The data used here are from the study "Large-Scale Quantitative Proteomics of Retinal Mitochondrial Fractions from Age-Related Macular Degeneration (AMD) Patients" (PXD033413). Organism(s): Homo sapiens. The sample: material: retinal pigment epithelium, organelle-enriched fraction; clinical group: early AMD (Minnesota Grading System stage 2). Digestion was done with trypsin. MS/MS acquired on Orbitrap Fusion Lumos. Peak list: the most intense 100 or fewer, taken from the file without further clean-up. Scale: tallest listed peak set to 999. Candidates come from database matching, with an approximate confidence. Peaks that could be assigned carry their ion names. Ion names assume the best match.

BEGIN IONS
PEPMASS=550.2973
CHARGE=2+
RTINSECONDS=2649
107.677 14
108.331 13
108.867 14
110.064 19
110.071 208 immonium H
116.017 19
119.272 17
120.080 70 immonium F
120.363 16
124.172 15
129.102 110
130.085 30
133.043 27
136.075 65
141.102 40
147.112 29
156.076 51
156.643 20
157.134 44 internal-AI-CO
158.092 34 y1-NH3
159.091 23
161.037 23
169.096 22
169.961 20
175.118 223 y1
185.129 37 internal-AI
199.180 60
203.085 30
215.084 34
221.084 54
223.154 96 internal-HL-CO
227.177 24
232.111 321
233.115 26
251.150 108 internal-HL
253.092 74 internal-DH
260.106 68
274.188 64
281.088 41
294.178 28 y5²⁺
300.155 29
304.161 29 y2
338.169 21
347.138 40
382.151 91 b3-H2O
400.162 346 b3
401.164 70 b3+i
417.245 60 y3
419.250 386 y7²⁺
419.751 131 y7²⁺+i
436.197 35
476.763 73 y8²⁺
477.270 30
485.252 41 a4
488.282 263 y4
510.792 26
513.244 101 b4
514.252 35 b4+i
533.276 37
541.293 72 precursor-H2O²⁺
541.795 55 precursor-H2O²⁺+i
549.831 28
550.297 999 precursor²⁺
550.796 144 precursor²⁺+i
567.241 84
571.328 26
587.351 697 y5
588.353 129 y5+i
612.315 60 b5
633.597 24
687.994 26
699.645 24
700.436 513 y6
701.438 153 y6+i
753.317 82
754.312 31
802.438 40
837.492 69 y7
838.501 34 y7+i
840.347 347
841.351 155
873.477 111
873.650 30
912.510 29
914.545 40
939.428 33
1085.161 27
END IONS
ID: FDHLVAIER
Assignment confidence: 99%
Modified residues: none
Formula: C50H78N14O14
Theoretical neutral mass: 1098.5822 Da
Precursor error: -2.0 ppm
Cleavages seen: 8 of 8
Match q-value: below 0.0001
From protein: D-glutamate cyclase, mitochondrial (DGLUCY, Q7Z3D6)
Location: 428-436
Protein's organism: Homo sapiens
Measured neutral mass: 1098.580 Da